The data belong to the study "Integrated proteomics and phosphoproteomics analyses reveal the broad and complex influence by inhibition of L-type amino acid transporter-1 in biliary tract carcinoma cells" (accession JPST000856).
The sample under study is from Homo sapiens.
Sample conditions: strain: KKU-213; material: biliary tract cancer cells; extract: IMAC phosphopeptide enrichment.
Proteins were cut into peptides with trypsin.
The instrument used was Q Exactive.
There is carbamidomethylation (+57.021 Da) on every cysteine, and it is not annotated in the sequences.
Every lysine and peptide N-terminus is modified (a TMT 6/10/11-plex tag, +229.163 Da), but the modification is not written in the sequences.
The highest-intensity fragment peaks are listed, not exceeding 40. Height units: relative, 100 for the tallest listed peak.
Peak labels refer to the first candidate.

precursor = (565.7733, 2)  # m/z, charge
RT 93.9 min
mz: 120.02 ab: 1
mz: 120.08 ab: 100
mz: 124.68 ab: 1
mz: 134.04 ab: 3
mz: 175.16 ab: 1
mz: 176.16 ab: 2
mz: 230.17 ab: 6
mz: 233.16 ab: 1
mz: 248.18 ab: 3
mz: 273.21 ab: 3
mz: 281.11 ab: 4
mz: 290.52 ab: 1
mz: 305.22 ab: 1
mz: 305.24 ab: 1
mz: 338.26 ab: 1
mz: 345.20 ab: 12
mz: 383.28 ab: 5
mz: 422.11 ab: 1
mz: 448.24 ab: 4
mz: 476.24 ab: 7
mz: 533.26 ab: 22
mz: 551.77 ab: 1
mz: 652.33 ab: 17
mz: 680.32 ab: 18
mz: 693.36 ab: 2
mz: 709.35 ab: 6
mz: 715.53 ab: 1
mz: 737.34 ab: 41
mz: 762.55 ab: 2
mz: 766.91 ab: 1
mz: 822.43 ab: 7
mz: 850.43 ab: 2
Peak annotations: y1 134.04, y2 281.11, b1 345.20, b2 476.24, b3 533.26, b4 680.32, b5 737.34, b6 850.43, a2 448.24, a4 652.33, a5 709.35, a6 822.43, imm F 120.08, whole tag 230.17
Ranking: {"DMGFGLFD": "very high"}
Molecular formula: C49[13C]4H76N9[15N]O15S
Error: +0.3 ppm
Matched intensity: 89%
Precursor neutral mass: 1129.532 Da
Specificity: one end was not made by the enzyme
Order taken from the database: none